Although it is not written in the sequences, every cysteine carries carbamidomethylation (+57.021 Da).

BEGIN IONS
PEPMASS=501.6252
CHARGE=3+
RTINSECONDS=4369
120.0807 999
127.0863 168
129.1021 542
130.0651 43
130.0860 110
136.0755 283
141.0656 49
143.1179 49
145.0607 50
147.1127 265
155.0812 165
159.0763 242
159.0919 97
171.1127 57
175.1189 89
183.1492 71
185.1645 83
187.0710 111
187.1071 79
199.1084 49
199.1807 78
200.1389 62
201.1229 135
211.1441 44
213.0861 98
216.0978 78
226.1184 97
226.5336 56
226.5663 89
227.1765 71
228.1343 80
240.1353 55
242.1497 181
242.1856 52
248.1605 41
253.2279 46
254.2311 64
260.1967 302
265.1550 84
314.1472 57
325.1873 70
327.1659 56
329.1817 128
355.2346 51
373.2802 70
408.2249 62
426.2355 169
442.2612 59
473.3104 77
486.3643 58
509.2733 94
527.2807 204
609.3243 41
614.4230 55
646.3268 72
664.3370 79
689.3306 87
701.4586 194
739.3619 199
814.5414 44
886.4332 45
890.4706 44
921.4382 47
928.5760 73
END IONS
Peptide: DAM[Oxidation]KINISQILLK
Est. probability: 99%
Monoisotopic mass: 1501.8538 Da
Error: -0.0 ppm
Share of listed intensity explained: 32%
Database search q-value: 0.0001
Protein match: Protein-glutamate methylesterase/protein-glutamine glutaminase (cheB, H9UCJ2)
Position in protein: 131-143
Organism: Fervidobacterium pennivorans
Peak identities:
- 129.1021: y1-18
- 260.1967: y2
- 147.1127: y1
- 159.0763: a2
- 701.4586: y6
- 329.1817: int(ISQ)
- 187.0710: b2
- 130.0860: y1-17
- 689.3306: b6
- 928.5760: y8
- 373.2802: y3
- 486.3643: y4
- 614.4230: y5
- 242.1856: y2-18
- 355.2346: int(QIL)
- 814.5414: y7

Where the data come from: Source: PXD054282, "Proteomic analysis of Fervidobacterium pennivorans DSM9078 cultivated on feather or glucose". Source organism: Fervidobacterium pennivorans DSM 9078. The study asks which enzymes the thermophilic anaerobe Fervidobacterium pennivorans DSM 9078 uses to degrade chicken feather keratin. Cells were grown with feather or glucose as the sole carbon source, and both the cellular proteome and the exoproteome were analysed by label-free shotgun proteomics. Conditions of this sample: strain: DSM 9078; genome: CP003260. Cleavage enzyme: trypsin. The mass spectrometer was Orbitrap Exploris 480.